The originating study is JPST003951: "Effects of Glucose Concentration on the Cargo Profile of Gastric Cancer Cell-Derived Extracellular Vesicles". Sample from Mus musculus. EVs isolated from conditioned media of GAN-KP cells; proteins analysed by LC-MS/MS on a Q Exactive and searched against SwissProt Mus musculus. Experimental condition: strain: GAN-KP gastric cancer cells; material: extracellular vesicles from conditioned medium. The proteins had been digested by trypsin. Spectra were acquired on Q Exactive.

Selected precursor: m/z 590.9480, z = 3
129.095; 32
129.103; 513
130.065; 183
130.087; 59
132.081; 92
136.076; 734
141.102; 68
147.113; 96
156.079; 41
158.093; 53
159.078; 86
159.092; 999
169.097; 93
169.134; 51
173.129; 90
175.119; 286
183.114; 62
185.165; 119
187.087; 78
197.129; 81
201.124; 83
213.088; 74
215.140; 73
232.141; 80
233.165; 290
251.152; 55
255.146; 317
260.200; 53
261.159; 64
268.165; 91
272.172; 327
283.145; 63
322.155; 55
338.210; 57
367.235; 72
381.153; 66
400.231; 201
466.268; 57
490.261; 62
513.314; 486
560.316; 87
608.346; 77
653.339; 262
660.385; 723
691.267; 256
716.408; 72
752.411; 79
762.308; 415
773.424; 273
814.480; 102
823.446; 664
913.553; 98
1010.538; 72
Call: HSSSYEAWYFLQPR (0.99)
Chemical formula: C83H111N21O23; Explained intensity: 61%; Cleavages seen: 8 of 13; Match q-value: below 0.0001; Protein match: Ras GTPase-activating protein 3 (Rasa3, Q60790); Residues: 255-268; Precursor neutral mass: 1769.822 Da; Order not shown by the fragments: H1-E6
What each peak is: 175.119 y1, 272.172 y2, 400.231 y3, 513.314 y4, 660.385 y5, 823.446 y6, 691.267 b6, 762.308 b7, 158.093 y1-NH3, 255.146 y2-NH3, 381.153 b4-H2O, 233.165 FL-CO internal, 261.159 FL internal, 136.076 Y immonium, 159.092 W immonium